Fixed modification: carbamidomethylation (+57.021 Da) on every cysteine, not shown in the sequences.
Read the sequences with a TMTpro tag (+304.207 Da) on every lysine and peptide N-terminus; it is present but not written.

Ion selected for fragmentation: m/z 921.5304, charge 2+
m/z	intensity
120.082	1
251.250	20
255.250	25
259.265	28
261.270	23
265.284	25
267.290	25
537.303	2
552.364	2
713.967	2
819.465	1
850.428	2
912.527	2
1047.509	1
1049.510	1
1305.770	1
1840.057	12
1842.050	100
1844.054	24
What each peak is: 537.303 is b2, 552.364 is y2, 850.428 is b5, 912.527 is p-H2O++, 1305.770 is y9, 1842.050 is p
Rank 1: TMPTDVLEVTK (prob. 75%)
Observed mass: 1841.046 Da

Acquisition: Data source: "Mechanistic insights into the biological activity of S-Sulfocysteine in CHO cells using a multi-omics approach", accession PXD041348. The biological source of the sample is Cricetulus griseus. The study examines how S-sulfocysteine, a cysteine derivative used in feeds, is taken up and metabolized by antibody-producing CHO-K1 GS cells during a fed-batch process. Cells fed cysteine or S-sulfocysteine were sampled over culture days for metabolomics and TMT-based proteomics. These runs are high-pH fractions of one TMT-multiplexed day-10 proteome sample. Conditions of this sample: run type: fraction series; strain: CHO-K1 GS; material: cells; extract: tryptic peptides, high pH reversed-phase fraction; fraction: fraction 3. Proteolysis: trypsin. The experiment used timsTOF Pro as its mass spectrometer.